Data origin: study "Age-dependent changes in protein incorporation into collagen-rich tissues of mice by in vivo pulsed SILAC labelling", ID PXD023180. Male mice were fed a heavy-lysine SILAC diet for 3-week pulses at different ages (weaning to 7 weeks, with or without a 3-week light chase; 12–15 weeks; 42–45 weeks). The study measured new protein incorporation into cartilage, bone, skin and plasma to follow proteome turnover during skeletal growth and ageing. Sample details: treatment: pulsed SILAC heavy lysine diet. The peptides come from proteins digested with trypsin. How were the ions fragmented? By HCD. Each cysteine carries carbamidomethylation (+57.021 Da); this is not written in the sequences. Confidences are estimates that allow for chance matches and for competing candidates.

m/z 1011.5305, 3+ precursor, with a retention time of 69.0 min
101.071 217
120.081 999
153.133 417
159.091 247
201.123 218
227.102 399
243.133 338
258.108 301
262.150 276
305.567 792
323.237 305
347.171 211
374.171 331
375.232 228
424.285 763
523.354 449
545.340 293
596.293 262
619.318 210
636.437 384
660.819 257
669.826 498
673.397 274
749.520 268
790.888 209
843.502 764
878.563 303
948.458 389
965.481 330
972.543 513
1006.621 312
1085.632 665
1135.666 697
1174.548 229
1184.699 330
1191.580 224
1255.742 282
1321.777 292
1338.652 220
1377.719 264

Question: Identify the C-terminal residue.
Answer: K (lysine).

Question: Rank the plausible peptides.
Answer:
#1 QFAPIHAEAPEFIEMSVEQEILVTGIK[Label:13C(6)] (confidence 0.99)

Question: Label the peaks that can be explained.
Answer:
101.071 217 a1
120.081 999 Imm-F
153.133 417 y1
159.091 247 n/a
201.123 218 int. VT
227.102 399 int. PE
243.133 338 int. IE
258.108 301 int. EQ
262.150 276 n/a
305.567 792 n/a
323.237 305 y3
347.171 211 b3
374.171 331 int. PEF
375.232 228 n/a
424.285 763 y4
523.354 449 y5
545.340 293 n/a
596.293 262 b11 2+
619.318 210 int. PIHAEA
636.437 384 y6
660.819 257 b12-H2O 2+
669.826 498 b12 2+
673.397 274 n/a
749.520 268 y7
790.888 209 b14 2+
843.502 764 n/a
878.563 303 y8
948.458 389 b9-NH3
965.481 330 b9
972.543 513 n/a
1006.621 312 y9
1085.632 665 n/a
1135.666 697 y10
1174.548 229 b11-NH3
1184.699 330 n/a
1191.580 224 b11
1255.742 282 n/a
1321.777 292 n/a
1338.652 220 b12
1377.719 264 n/a

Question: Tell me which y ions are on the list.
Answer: y1, y3, y4, y5, y6, y7, y8, y9 and y10.

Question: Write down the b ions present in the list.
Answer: b3, b9, b11, b12 and b14.

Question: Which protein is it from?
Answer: ATP synthase F(1) complex catalytic subunit beta, mitochondrial (Atp5f1b, P56480), residues 162 to 188.

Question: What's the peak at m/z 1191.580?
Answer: Ion b11 is the peak at m/z 1191.580: the first 11 residues (QFAPIHAEAPE), charge 1+.